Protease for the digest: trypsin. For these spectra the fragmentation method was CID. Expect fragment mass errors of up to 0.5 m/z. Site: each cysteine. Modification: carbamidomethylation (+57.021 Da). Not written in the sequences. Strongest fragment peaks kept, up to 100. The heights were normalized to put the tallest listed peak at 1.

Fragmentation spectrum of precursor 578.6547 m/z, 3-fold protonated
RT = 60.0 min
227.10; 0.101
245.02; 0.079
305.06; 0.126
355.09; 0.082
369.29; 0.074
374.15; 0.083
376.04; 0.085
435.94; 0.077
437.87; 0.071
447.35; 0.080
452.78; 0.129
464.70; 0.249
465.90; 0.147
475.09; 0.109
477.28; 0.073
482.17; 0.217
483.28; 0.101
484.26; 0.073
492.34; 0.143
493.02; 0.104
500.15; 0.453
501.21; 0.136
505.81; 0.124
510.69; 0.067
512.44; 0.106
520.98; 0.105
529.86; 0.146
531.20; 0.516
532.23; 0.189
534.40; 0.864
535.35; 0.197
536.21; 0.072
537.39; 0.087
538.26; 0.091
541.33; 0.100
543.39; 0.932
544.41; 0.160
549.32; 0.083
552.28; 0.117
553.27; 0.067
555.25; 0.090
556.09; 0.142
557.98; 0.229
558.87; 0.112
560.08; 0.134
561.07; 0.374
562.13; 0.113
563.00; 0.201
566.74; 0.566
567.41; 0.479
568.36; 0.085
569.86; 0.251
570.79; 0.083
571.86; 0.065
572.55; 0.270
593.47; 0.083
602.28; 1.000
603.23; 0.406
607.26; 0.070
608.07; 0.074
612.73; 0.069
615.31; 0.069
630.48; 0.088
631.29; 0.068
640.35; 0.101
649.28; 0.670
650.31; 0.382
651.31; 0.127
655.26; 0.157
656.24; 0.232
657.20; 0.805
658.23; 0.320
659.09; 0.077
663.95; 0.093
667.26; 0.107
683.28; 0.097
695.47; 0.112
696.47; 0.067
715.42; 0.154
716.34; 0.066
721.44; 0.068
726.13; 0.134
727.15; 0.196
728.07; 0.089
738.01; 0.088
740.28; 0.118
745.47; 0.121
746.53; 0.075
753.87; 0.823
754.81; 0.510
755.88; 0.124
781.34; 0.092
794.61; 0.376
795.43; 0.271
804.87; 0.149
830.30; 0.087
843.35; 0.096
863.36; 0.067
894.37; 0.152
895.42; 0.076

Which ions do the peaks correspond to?
531.20 y5
602.28 y6 +A
715.42 y7 +L
830.30 y8 +D
543.39 y11++ +PGT
649.28 b5
452.78 b8++ +PGT
566.74 b10++ +DL
695.47 b13++ +AGE
794.61 b15++ +VV
532.23 y5 M+1
603.23 y6 M+1
716.34 y7 M+1

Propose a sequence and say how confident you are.
KFPYIPGTDLAGEVVK
ID confidence: 99%
Lower-ranked matches: none close

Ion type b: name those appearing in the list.
b5, b8, b10, b13 and b15.